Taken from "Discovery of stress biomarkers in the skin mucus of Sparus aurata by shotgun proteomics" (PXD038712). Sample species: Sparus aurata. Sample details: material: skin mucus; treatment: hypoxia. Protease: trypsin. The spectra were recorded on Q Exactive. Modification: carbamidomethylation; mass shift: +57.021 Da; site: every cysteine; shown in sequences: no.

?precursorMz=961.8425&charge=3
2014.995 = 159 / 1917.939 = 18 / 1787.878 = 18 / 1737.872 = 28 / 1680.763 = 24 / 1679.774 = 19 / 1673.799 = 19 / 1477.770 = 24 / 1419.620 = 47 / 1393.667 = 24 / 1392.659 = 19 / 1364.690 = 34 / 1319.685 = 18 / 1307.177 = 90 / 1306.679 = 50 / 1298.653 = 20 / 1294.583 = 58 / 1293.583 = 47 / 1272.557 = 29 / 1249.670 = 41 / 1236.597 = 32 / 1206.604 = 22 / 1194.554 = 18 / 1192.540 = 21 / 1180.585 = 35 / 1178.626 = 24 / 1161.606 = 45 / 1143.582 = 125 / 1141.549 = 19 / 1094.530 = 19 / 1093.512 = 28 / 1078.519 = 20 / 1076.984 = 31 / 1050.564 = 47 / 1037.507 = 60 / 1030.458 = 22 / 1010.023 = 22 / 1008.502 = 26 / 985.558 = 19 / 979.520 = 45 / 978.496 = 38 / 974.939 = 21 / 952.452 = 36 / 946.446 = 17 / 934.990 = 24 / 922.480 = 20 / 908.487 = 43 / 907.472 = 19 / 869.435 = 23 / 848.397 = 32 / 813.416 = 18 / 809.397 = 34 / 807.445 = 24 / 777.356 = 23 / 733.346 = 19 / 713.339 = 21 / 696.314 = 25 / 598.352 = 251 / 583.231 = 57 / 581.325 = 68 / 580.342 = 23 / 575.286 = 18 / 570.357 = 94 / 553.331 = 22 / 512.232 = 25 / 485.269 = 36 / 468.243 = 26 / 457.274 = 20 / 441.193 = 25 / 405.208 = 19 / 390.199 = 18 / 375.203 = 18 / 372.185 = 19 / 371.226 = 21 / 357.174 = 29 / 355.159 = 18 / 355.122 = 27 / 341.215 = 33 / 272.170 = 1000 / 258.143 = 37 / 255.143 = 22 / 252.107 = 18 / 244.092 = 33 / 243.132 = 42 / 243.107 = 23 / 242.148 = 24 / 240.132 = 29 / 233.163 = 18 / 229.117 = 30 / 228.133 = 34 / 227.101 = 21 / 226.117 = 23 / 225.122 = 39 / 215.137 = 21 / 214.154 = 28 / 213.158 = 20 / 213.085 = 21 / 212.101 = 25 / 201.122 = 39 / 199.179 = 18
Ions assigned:
mz,ion
272.170,y2
807.445,y7
908.487,y8
979.520,y9
1050.564,y10
1178.626,y11
1249.670,y12
1364.690,y13
1477.770,y14
1143.582,y22^2
258.143,b2
372.185,b3
485.269,b4
598.352,b5
907.472,b8
1180.585,b11
1306.679,b25^2
255.143,y2-17
1161.606,y11-17
1037.507,y20-18^2
240.132,b2-18
355.159,b3-17
468.243,b4-17
580.342,b5-18
581.325,b5-17
457.274,a4
570.357,a5
201.122,internal DL-28
213.085,internal PD
228.133,internal NL
229.117,internal DL
244.092,internal EN
341.215,internal NLL
357.174,internal ENL
583.231,internal PPDSAD
1307.177,b25^2 isotope
Assignment: KENLLPPDSADLLLDAQAATGHIIDPR (99%)
Mods: none | Theoretical neutral mass: 2882.5138 Da | Precursor error: -2.8 ppm | Protein's organism: Sparus aurata | Observed mass: 2882.506 Da | Order not shown by the fragments: K1-E2, P6-D8, S9-D11, G21-D25, P26-R27